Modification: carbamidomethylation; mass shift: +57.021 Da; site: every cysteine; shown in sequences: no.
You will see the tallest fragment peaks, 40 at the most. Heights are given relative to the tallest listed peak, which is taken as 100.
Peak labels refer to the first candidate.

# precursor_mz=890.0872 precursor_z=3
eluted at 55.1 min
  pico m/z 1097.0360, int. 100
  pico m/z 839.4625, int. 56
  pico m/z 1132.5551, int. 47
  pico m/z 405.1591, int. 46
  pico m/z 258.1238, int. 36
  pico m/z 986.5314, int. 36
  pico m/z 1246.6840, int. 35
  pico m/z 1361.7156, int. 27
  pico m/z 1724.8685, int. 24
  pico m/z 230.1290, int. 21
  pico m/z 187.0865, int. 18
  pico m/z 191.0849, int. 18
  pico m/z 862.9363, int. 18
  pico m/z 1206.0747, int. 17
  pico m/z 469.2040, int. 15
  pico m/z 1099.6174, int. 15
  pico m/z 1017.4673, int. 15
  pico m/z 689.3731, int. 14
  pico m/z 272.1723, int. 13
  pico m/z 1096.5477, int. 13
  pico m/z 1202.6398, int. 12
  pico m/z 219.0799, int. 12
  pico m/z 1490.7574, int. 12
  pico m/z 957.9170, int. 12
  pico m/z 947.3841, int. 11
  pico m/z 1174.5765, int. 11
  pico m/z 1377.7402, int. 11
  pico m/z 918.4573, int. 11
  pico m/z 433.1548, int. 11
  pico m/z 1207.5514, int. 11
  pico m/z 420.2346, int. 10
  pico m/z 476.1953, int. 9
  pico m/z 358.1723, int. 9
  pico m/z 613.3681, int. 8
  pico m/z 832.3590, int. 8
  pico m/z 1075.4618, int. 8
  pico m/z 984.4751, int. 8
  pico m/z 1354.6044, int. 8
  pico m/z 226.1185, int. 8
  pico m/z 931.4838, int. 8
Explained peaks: y18++ (1097.0360) | y7 (839.4625) | y19++ (1132.5551) | b3 (405.1591) | b2 (258.1238) | y8 (986.5314) | y10 (1246.6840) | y11 (1361.7156) | y14 (1724.8685) | a2 (230.1290) | internal M[Oxidation]A-CO (191.0849) | y14++ (862.9363) | y20++ (1206.0747) | internal PQDQ (469.2040) | y9 (1099.6174) | y2 (272.1723) | internal M[Oxidation]A (219.0799) | y12 (1490.7574) | y15-NH3++ (918.4573) | y7++ (420.2346) | b4 (476.1953) | y5 (613.3681) | y16++ (984.4751) | internal PQ (226.1185)
Match: AWM[Oxidation]APQDQPHEN[Deamidated]FIFPEEVLPR - confident, 99%
Mods: oxidation on M3 and deamidation on N12
Monoisotopic mass: 2667.2428 Da
Precursor mass error: -1.1 ppm
Cleavages seen: 13 of 21
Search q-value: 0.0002
Protein: Photosystem II D2 protein (psbD, P09192)
Protein positions: 327-348
Taxon: Synechocystis sp.
Observed mass: 2667.240 Da
Order not fixed by the main ion series: A1-W2, P5-Q6, D7-Q8, P9-H10, P16-E17, E18-L20, P21-R22

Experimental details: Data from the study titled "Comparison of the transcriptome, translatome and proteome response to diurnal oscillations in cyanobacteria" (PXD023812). This one is from Synechocystis sp. PCC 6803 substr. GT-I. The sample: strain: PCC 6803 substrain GT-I; material: cells; medium: BG-11; setting: turbidostat photobioreactor, artificial day-night light regime, 7% CO2. Cleaved with trypsin. Instrument = Q Exactive HF; fragmentation = HCD.